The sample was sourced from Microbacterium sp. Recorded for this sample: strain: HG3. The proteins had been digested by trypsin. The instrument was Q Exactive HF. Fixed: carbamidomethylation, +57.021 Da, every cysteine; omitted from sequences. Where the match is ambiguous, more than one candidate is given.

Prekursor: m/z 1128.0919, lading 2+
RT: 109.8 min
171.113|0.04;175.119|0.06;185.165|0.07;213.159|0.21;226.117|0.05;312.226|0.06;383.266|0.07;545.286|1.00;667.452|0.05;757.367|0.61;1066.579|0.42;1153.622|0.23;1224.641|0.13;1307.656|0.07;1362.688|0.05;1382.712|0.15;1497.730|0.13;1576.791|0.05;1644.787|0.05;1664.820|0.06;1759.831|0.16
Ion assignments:
mz,ion
175.119,y1 +R
545.286,y5
757.367,y7 +PD
1066.579,y10 +PLV
1224.641,y12 +AS
1382.712,y14 +GT
1497.730,y15 +D
1644.787,y16 +F
1759.831,y17 +D
213.159,b2 +LV
312.226,b3 +V
383.266,b4 +A
185.165,a2
171.113,int. VA
First choice: LVVALDFDGTASPLVPDPMAAR [99%]
Mods: none
Calculated monoisotopic mass: 2254.1668 Da
Precursor error: +1.1 ppm
Matched intensity: 85%
Observed mass: 2254.169 Da